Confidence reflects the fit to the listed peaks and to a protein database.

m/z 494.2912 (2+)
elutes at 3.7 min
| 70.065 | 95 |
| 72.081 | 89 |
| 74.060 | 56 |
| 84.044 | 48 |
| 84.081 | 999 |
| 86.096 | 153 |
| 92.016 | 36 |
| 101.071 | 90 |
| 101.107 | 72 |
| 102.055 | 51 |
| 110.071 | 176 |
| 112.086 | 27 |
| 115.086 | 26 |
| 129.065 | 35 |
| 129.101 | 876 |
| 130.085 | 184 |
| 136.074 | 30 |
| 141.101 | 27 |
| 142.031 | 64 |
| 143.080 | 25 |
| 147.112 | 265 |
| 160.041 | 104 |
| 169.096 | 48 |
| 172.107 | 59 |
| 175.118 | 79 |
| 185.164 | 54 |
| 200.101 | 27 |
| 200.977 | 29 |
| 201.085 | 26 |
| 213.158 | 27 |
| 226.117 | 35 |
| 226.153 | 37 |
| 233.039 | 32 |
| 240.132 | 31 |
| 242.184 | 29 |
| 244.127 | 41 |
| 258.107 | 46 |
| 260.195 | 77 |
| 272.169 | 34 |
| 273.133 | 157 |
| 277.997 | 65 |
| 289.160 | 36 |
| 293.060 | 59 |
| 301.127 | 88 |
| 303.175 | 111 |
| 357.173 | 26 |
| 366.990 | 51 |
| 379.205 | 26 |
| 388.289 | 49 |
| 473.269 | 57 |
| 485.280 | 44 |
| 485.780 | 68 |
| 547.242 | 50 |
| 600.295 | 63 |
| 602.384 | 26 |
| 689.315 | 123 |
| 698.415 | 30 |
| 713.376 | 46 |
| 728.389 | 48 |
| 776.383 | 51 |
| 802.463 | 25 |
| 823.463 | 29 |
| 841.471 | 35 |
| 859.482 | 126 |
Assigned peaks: {"147.112": "y1 +K", "260.195": "y2 +L", "388.289": "y3 +K", "602.384": "y5 +VD", "802.463": "y7 +AE", "859.482": "y8 +G", "600.295": "b6", "728.389": "b7 +K", "841.471": "b8 +L", "129.101": "y1-18", "130.085": "y1-17", "242.184": "y2-18", "169.096": "b2-17", "240.132": "b3-17", "823.463": "b8-18", "101.107": "a1", "485.780": "precursor-17^2", "258.107": "internal GAE", "357.173": "internal GAEV", "72.081": "Imm-V", "84.044": "Imm-E-18", "84.081": "Imm-K-17", "86.096": "Imm-L/I", "102.055": "Imm-E"}
Plausible peptides: {"KGAEVDKLK": "99%"}
Elemental formula: C43H78N12O14
Precursor mass error: -8.3 ppm
Intensity explained: 60%
Bond coverage: 6 of 8
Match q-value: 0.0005
Precursor neutral mass: 986.568 Da
Residues whose order the peaks leave open: A3-E4, V5-D6

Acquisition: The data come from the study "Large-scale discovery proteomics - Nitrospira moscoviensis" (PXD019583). The sample was obtained from Nitrospira moscoviensis. Sample conditions: run type: fraction series; strain: M-1; genome: NZ_CP011801.1; material: cells; medium: NOB mineral salts medium with nitrite; setting: membrane bioreactor, steady state; extract: soluble protein fraction, high pH reversed-phase fractionated; fraction: high pH fraction 1. The protease here was trypsin. MS instrument: Q Exactive.